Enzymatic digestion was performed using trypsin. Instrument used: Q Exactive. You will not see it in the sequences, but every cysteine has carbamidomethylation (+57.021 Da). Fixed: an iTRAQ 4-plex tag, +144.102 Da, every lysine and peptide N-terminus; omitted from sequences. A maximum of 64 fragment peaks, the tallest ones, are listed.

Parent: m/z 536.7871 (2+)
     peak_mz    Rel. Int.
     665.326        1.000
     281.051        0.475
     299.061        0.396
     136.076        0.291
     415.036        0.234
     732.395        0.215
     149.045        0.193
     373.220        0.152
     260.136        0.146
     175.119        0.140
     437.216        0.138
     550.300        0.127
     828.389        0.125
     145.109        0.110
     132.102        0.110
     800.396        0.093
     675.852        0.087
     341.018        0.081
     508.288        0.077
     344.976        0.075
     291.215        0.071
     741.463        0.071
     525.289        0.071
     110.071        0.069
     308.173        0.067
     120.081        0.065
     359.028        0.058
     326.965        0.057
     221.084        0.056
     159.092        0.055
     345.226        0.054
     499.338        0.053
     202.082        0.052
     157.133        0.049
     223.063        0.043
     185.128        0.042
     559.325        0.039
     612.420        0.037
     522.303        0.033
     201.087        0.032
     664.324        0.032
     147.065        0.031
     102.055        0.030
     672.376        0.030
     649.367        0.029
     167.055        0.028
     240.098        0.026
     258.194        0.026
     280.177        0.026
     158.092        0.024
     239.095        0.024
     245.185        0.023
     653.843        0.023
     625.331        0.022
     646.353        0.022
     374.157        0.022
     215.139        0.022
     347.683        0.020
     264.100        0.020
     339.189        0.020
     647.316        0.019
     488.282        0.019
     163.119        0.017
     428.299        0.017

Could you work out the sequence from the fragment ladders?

Precursor at m/z 536.7871 and 2+, hence neutral mass 1071.560 Da.

b series from the N-terminal end, starting value H+ (1.007):
b1 308.173: +307.166 = Y with the terminal +144.10
b2 437.216: +129.043 = E
b3 550.300: +113.084 = L/I
b4 665.326: +115.026 = D
b5 828.389: +163.063 = Y
Gap between the last b ion and the whole peptide (MH+, less water): 226.17 = a mass that would fit L/I + L/I

From these steps alone: YELDY<226.17>. L stands for leucine or isoleucine, which have the same mass.

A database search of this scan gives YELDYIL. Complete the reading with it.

- IL: calculated 226.168, observed 226.17
Total: 1071.561 Da calculated, 1071.560 Da from the precursor.

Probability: 99%
Explained peaks: 132.102 y1, 245.185 y2, 308.173 b1, 437.216 b2, 550.300 b3, 665.326 b4, 828.389 b5, 647.316 b4-H2O, 280.177 a1, 522.303 a3, 800.396 a5, 102.055 imm. E, 136.076 imm. Y, 145.109 tag ion